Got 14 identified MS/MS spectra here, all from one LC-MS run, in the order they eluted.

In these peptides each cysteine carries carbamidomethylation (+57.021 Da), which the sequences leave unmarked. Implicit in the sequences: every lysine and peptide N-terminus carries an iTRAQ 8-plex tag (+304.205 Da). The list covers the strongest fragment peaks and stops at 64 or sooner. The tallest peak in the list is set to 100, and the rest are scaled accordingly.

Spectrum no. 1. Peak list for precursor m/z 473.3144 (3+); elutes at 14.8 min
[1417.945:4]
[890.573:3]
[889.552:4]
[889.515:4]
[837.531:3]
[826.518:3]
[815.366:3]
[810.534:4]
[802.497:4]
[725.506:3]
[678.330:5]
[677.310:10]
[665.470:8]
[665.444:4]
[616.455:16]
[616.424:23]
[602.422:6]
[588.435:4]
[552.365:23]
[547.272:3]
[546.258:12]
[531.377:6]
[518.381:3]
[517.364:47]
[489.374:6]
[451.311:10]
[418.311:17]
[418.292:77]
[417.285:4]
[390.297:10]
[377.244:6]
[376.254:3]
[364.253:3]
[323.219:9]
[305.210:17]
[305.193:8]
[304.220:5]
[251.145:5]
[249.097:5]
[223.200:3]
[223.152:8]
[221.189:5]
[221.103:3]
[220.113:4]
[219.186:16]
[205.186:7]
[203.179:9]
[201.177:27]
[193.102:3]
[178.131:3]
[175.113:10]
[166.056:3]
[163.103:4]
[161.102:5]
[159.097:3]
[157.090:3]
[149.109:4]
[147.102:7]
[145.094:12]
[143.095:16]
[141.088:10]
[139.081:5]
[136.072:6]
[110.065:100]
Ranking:
  LVVHITK (prob. 99%)
Mods: only the fixed ones; Chemical formula: C52[13C]14H116N16[15N]2O15; Organism: Arachis hypogaea
Matched peaks: [(305.210, "cleaved tag"), (377.244, "b4^2+"), (390.297, "a1"), (418.292, "b1"), (451.311, "y1"), (489.374, "a2"), (517.364, "b2"), (552.365, "y2"), (588.435, "a3"), (616.424, "b3"), (665.444, "y3"), (802.497, "y4")]

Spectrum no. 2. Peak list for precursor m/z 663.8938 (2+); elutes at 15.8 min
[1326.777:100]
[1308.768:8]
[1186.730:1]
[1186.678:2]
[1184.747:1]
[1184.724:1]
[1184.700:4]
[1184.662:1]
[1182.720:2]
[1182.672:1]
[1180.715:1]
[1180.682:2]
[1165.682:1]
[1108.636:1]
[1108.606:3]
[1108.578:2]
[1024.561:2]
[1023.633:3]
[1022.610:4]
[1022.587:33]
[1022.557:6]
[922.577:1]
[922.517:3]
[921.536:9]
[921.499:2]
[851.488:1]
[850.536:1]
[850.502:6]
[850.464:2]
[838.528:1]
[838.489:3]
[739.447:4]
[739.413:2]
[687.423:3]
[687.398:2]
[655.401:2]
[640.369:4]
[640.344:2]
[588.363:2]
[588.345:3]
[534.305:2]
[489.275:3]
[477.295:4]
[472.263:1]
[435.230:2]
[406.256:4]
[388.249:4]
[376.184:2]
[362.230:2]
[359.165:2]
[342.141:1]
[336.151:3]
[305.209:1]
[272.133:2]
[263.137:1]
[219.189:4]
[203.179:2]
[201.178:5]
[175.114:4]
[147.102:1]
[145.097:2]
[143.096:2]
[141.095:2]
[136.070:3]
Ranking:
  TAYVVLSNR (prob. 90%)
Mods: only the fixed ones; Chemical formula: C52[13C]7H99N16[15N]O17
Matched peaks: [(272.133, "y2-NH3"), (305.209, "cleaved tag"), (359.165, "y3-NH3"), (406.256, "b1"), (477.295, "b2"), (489.275, "y4"), (588.345, "y5"), (640.369, "b3"), (687.423, "y6"), (739.413, "b4"), (838.489, "b5"), (850.464, "y7"), (921.499, "y8")]

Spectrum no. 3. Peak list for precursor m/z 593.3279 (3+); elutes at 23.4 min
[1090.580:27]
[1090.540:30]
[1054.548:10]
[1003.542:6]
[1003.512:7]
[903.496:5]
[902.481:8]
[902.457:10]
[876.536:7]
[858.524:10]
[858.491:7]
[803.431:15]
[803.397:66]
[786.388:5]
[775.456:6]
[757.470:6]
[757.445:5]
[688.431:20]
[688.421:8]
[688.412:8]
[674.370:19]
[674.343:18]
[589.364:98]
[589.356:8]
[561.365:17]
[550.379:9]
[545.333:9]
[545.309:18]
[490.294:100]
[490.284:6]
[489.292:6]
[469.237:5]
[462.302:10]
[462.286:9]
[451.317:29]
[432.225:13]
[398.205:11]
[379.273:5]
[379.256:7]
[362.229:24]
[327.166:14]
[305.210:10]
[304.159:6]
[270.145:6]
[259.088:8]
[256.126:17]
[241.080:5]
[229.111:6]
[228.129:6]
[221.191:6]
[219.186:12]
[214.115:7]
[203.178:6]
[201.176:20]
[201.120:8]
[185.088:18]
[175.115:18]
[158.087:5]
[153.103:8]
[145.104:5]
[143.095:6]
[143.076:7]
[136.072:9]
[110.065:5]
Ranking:
  GQVVSTVEEIQER (prob. 99%)
Mods: only the fixed ones; Chemical formula: C68[13C]7H128N21[15N]O27
Matched peaks: [(304.159, "y2"), (362.229, "b1"), (432.225, "y3"), (462.302, "a2"), (490.294, "b2"), (545.309, "y4"), (561.365, "a3"), (589.364, "b3"), (674.343, "y5"), (688.431, "b4"), (757.445, "b5-H2O"), (775.456, "b5"), (803.397, "y6"), (858.491, "b6-H2O"), (902.457, "y7"), (1003.512, "y8"), (1090.540, "y9")]

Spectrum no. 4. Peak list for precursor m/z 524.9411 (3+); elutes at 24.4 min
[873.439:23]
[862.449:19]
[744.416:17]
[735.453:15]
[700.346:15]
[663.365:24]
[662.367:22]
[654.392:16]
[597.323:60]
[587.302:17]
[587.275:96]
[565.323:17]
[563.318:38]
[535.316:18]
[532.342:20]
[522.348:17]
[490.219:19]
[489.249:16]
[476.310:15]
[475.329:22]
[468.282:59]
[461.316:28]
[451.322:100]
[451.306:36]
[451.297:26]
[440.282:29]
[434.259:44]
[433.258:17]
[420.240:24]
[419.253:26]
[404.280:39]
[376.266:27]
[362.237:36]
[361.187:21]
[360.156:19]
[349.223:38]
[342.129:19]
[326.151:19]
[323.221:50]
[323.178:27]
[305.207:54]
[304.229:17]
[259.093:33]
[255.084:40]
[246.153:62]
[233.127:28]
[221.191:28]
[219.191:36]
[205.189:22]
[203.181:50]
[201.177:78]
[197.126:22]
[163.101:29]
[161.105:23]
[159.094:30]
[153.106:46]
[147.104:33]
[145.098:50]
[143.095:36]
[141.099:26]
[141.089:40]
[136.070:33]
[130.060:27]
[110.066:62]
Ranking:
  YEFELPEDAR (prob. 99%)
Mods: only the fixed ones; Chemical formula: C64[13C]7H105N16[15N]O23
Matched peaks: [(246.153, "y2"), (361.187, "y3"), (440.282, "a1"), (468.282, "b1"), (490.219, "y4"), (587.275, "y5"), (597.323, "b2"), (873.439, "b4")]

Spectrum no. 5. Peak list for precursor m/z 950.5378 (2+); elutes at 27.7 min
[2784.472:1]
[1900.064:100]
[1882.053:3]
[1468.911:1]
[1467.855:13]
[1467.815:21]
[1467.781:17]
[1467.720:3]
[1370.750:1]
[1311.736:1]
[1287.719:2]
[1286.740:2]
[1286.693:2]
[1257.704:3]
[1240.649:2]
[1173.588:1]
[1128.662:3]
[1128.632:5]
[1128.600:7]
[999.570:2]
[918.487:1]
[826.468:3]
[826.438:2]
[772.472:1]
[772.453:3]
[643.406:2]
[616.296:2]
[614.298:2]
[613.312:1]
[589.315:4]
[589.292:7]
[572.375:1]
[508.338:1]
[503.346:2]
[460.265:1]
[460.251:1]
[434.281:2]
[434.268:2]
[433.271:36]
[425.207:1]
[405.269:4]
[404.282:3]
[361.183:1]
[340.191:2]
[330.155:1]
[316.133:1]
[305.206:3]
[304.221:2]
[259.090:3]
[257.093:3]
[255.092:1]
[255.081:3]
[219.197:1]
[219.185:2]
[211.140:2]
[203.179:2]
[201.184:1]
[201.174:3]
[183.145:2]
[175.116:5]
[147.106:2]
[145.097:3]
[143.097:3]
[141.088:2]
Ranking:
  QPIEPLTLDEVADR (prob. 99%)
Mods: only the fixed ones; Chemical formula: C76[13C]7H138N21[15N]O28; Organism: Arachis hypogaea
Matched peaks: [(175.116, "y1"), (361.183, "y3"), (405.269, "a1"), (433.271, "b1"), (460.251, "y4"), (589.292, "y5"), (643.406, "b3"), (772.453, "b4"), (1128.600, "y10"), (1311.736, "b9"), (1467.781, "y13")]

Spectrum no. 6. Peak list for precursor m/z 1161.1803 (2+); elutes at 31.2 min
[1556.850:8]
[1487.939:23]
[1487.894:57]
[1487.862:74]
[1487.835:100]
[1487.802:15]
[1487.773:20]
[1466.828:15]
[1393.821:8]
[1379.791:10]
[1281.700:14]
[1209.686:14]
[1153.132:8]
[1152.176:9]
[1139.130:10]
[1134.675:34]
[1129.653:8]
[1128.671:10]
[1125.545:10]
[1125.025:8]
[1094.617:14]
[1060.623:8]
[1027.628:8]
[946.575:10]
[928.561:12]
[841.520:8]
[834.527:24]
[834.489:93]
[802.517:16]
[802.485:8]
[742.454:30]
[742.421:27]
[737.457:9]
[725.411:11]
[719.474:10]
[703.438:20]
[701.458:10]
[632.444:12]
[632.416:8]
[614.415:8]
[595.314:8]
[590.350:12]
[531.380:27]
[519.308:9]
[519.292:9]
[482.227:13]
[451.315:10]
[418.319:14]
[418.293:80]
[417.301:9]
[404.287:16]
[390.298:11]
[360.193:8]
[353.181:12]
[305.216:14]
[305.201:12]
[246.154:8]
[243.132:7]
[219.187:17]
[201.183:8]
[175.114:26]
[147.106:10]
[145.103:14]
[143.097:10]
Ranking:
  IITSDPYVTVSVPQATVAR (prob. 90%)
Mods: only the fixed ones; Chemical formula: C97[13C]7H173N26[15N]O32; Organism: Arachis hypogaea
Matched peaks: [(246.154, "y2"), (360.193, "internal PYV"), (390.298, "a1"), (418.293, "b1"), (531.380, "b2"), (614.415, "b3-H2O"), (701.458, "b4-H2O"), (719.474, "b4"), (742.421, "y7"), (834.489, "b5"), (1094.617, "b7"), (1209.686, "y12-H2O"), (1487.835, "y14")]

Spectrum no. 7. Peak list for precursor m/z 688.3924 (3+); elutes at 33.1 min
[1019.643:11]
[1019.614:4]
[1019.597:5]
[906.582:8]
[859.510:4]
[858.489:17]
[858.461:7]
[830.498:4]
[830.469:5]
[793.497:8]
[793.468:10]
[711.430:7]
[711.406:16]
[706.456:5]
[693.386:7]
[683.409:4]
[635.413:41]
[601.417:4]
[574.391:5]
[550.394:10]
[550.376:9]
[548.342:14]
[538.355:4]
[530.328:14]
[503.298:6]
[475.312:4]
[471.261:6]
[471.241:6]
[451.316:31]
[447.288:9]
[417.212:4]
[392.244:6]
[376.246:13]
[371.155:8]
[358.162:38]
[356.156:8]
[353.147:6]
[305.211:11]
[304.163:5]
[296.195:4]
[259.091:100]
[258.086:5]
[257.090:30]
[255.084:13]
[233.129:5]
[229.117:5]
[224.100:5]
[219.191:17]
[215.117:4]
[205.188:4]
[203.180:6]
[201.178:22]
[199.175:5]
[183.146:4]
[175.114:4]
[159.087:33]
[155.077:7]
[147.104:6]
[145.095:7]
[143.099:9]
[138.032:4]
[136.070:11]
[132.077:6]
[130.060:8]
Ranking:
  AATYFWPGSEVVK (prob. 99%)
Mods: only the fixed ones; Chemical formula: C84[13C]14H147N21[15N]2O25
Matched peaks: [(305.211, "cleaved tag"), (376.246, "b1"), (447.288, "b2"), (451.316, "y1"), (530.328, "b3-H2O"), (548.342, "b3"), (550.394, "y2"), (693.386, "b4-H2O"), (711.406, "b4"), (830.469, "a5"), (858.461, "b5"), (1019.597, "y7")]

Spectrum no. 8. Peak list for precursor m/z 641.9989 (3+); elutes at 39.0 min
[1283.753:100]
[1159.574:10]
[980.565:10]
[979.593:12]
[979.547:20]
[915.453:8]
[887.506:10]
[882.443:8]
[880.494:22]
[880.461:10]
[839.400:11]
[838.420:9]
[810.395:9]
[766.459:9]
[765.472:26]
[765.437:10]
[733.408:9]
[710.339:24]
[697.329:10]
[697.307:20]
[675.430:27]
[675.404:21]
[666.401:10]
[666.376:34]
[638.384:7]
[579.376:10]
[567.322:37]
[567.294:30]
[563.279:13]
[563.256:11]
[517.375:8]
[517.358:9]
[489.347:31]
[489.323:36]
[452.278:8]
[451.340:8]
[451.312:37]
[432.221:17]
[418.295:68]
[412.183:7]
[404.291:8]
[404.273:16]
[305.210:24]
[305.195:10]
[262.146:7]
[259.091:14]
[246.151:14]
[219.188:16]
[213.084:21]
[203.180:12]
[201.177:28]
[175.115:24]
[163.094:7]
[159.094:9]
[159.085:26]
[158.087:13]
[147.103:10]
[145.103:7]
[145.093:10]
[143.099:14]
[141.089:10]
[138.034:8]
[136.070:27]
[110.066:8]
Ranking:
  LAWPDAQQFMGEAR (prob. 90%)
Mods: only the fixed ones; Chemical formula: C79[13C]7H130N23[15N]O24S
Matched peaks: [(159.094, "Imm-W"), (305.210, "cleaved tag"), (418.295, "b1"), (432.221, "y4"), (563.256, "y5"), (675.404, "b3"), (710.339, "y6"), (887.506, "b5")]

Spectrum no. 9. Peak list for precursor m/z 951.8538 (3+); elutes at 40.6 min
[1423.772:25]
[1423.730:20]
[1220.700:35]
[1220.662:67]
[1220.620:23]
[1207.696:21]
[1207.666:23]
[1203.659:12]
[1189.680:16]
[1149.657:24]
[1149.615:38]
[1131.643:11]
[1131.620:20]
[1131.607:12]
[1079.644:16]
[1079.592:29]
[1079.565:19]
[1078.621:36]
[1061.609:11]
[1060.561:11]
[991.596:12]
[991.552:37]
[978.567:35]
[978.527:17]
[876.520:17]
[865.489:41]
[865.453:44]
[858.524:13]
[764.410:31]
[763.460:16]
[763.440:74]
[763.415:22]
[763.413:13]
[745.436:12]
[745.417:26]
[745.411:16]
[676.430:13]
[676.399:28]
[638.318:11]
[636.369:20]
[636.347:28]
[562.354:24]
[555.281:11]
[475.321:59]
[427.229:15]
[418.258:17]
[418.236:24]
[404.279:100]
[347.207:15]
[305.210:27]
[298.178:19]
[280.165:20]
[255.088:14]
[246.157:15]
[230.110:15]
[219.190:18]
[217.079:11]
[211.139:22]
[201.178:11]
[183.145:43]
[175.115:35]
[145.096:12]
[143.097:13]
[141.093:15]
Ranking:
  VASNSIDSAAPLSEQTLTQAFATAR (prob. 99%)
Mods: only the fixed ones; Chemical formula: C115[13C]7H201N34[15N]O43
Matched peaks: [(246.157, "y2"), (298.178, "internal PLS"), (347.207, "y3"), (404.279, "b1"), (418.236, "y4"), (475.321, "b2"), (555.281, "internal PLSEQ"), (562.354, "b3"), (636.347, "y6"), (676.399, "b4"), (745.417, "b5-H2O"), (763.415, "b5"), (764.410, "y7"), (865.453, "y8"), (876.520, "b6"), (978.527, "y9"), (991.552, "b7"), (1060.561, "b8-H2O"), (1079.592, "y10"), (1131.607, "b9-H2O"), (1149.615, "b9"), (1207.666, "y11"), (1220.662, "b10"), (1423.730, "y13")]

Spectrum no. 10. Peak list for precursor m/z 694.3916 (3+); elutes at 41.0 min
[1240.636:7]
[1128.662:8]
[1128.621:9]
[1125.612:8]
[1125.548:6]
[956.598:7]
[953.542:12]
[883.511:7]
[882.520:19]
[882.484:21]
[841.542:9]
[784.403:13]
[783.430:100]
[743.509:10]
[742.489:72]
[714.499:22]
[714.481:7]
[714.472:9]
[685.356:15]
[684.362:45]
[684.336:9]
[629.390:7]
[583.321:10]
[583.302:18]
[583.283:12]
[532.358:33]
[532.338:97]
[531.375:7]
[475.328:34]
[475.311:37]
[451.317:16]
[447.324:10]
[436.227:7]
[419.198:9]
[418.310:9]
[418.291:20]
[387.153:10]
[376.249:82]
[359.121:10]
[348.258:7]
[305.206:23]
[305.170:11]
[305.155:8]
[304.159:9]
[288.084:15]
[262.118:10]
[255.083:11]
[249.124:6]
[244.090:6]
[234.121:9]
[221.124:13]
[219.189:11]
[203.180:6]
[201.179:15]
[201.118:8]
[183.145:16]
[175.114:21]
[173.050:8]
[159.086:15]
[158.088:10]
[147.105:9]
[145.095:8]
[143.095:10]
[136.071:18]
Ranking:
  AVGPIVDGDAVVTFNFR (prob. 99%)
Mods: only the fixed ones; Chemical formula: C88[13C]7H149N24[15N]O27
Matched peaks: [(234.121, "internal FN-CO"), (244.090, "internal GDA"), (249.124, "internal TF"), (262.118, "internal FN"), (288.084, "internal DGD"), (305.155, "y2-NH3"), (348.258, "a1"), (359.121, "internal DGDA"), (376.249, "b1"), (419.198, "y3-NH3"), (436.227, "y3"), (447.324, "a2"), (475.311, "b2"), (532.338, "b3"), (583.302, "y4"), (629.390, "b4"), (684.336, "y5"), (714.481, "a5"), (742.489, "b5"), (783.430, "y6"), (841.542, "b6"), (882.484, "y7"), (1125.548, "y10"), (1128.621, "b9")]

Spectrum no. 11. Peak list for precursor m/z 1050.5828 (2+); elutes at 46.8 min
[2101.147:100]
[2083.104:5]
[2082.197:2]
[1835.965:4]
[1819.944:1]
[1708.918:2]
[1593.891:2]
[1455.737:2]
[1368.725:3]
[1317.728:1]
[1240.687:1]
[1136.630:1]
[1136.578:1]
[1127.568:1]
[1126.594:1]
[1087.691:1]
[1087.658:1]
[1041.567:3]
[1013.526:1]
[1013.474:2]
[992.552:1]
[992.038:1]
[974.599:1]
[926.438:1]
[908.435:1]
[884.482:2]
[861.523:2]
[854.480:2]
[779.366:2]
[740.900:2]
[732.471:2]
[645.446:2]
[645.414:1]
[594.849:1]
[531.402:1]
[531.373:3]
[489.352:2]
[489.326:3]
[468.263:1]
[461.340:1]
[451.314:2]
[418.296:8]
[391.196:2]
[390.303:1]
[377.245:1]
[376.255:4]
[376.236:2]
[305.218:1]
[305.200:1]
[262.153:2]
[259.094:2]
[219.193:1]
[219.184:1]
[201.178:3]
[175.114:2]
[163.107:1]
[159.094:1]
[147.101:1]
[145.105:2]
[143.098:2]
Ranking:
  LLNSELLSFTSAEESR (prob. 90%)
Mods: only the fixed ones; Chemical formula: C84[13C]7H150N23[15N]O32; Organism: Arachis hypogaea
Matched peaks: [(262.153, "y2"), (390.303, "a1"), (391.196, "y3"), (418.296, "b1"), (531.373, "b2"), (645.414, "b3"), (732.471, "b4"), (779.366, "y7"), (926.438, "y8"), (974.599, "b6"), (1013.474, "y9"), (1041.567, "p-H2O^2+"), (1087.658, "b7")]

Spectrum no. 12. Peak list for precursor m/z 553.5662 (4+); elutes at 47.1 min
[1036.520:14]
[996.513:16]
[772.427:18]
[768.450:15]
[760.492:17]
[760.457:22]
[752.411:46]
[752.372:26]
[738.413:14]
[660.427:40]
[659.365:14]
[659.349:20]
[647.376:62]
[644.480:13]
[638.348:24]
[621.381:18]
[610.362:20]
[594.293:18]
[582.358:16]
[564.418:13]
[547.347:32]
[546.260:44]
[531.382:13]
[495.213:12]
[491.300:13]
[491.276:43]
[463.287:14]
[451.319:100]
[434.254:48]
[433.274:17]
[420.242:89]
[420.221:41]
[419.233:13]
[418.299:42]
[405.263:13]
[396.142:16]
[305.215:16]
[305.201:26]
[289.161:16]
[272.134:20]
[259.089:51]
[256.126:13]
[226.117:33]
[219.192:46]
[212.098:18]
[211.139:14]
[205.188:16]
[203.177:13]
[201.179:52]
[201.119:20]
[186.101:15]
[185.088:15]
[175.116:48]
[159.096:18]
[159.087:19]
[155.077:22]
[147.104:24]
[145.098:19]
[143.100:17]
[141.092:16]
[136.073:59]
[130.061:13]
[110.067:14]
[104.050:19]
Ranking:
  DLNLPLAVTDSMWK (prob. 90%)
Mods: only the fixed ones; Chemical formula: C86[13C]14H163N23[15N]2O28S
Matched peaks: [(159.096, "Imm-W"), (305.215, "cleaved tag"), (419.233, "y4-H2O^2+"), (420.242, "b1"), (451.319, "y1"), (647.376, "b3"), (760.457, "b4"), (768.450, "y3")]

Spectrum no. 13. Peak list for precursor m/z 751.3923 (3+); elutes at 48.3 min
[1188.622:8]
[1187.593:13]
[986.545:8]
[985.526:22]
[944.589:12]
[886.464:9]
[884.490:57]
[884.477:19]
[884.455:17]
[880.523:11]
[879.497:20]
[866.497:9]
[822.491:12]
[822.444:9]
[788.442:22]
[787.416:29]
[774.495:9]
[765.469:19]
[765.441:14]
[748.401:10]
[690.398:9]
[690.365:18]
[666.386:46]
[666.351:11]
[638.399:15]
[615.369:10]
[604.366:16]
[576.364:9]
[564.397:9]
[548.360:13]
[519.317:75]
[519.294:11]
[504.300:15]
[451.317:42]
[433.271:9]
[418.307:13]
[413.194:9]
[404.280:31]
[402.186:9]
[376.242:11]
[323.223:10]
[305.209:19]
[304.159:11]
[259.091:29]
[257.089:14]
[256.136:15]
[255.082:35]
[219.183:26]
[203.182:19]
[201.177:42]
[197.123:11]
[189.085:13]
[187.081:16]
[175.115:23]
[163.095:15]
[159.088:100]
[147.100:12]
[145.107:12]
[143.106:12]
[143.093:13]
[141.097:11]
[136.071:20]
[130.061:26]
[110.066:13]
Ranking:
  VDFVGGWSDTPPWSIER (prob. 99%)
Mods: only the fixed ones; Chemical formula: C97[13C]7H150N25[15N]O30
Matched peaks: [(304.159, "y2"), (404.280, "b1"), (519.317, "b2"), (638.399, "a3"), (666.386, "b3"), (690.365, "y5"), (765.441, "b4"), (787.416, "y6"), (879.497, "b6"), (884.455, "y7"), (985.526, "y8"), (1187.593, "y10")]

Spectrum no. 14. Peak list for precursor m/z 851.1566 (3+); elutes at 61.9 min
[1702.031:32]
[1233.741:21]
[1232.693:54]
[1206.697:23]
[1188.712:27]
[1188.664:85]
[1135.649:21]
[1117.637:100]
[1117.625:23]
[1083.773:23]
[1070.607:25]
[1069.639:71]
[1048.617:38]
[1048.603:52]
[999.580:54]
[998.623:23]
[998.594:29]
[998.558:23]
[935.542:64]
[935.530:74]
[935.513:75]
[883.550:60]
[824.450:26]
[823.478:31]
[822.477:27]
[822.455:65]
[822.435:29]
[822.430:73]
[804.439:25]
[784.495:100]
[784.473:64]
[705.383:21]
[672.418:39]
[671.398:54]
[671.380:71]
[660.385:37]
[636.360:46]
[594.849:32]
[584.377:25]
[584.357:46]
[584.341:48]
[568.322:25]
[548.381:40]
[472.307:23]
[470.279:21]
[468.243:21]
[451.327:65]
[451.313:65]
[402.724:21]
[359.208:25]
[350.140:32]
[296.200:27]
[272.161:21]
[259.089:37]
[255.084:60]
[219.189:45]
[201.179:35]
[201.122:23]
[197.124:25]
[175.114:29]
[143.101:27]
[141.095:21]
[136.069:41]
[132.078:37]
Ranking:
  EMASVLLSALYADVISPAQIR (prob. 90%)
Mods: only the fixed ones; Chemical formula: C107[13C]7H191N28[15N]O34S
Matched peaks: [(272.161, "internal LSA"), (470.279, "y4-NH3"), (584.357, "y5"), (671.380, "y6"), (784.473, "y7"), (822.435, "b5"), (883.550, "y8"), (935.513, "b6"), (998.558, "y9"), (1048.603, "b7"), (1117.625, "b8-H2O"), (1135.649, "b8"), (1188.664, "b9-H2O")]

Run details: Material from Arachis hypogaea was analysed. Sample conditions: run type: fraction series; material: shell; extract: high-pH reversed-phase peptide fraction; itraq channels: mixed treatment conditions. The digesting enzyme was trypsin. The instrument used was TripleTOF 5600.